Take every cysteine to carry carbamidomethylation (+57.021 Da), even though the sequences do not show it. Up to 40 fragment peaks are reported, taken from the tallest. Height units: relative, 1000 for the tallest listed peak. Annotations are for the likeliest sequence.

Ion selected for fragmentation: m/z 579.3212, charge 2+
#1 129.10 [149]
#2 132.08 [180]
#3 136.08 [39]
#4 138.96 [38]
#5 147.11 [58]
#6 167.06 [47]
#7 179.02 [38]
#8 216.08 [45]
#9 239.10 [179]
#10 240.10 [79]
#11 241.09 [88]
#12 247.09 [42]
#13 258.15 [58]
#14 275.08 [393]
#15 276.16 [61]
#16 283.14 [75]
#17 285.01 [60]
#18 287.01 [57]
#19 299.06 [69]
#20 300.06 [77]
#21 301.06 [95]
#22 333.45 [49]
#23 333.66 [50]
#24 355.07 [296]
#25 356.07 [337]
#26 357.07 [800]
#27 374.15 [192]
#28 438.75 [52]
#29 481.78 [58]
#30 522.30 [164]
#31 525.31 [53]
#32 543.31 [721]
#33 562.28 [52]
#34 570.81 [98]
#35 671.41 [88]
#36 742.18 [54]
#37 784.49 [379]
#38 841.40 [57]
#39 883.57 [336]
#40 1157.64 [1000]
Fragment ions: 147.11: y1 +K; 276.16: y2 +E; 543.31: y5 +PGI; 671.41: y6 +K; 784.49: y7 +L; 883.57: y8 +V; 522.30: y9++ +C; 275.08: b2 +NC; 374.15: b3 +V; 129.10: y1-H2O; 258.15: y2-H2O; 525.31: y5-H2O; 247.09: a2; 570.81: precursor-NH3++
Proposed peptide: NCVLKPGIEK
Posterior probability: 99%
Alternative assignments: none
Mass error: +0.4 ppm | Matched intensity: 41% | Bond coverage: 7 of 9 | Source protein: Deoxynucleotidyltransferase terminal-interacting protein 2 (LOC113494537, A0A7E5VK73) | Protein positions: 123-132 | Protein's organism: Trichoplusia ni

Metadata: Organisms in this study: Spodoptera frugiperda and Trichoplusia ni. Sample details: strain: High Five; material: cells; extract: tryptic peptides, high pH reversed-phase prefractionated; method: MaxQuant Andromeda peak list, HCD FTMS. The sample was digested using trypsin. Where isotope peaks gave a fragment's charge, it was converted to its singly charged m/z.